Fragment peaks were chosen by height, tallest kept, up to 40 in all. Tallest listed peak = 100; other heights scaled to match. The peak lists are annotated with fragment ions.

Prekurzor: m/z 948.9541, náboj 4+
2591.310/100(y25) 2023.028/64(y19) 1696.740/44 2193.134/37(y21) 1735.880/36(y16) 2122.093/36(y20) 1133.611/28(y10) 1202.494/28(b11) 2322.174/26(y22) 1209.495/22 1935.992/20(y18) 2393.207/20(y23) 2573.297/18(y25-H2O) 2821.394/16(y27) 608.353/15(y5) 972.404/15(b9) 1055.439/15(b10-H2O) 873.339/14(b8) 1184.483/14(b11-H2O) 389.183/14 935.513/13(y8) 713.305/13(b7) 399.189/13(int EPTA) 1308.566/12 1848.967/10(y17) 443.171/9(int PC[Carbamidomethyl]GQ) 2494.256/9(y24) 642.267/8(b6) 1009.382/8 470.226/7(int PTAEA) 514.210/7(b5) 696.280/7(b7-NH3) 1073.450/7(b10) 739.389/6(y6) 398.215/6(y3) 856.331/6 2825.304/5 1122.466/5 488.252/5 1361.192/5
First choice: QAPC[Carbamidomethyl]GQAC[Carbamidomethyl]VTEPTAEAVSSIGENSSKPTPVMPIHNK
Estimated probability: 0.99
Next best: none in contention
Calculated monoisotopic mass: 3791.7917 Da | Error: -1.2 ppm | Explained intensity: 83% | Bond coverage: 21 of 35 | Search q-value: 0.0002 | Protein's organism: Mus musculus

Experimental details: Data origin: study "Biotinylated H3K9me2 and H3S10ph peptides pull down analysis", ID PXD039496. The sample derives from Mus musculus. The peptides come from proteins digested with trypsin. Data acquired on Orbitrap Fusion Lumos. Note that fragments of known charge are reported as if singly charged.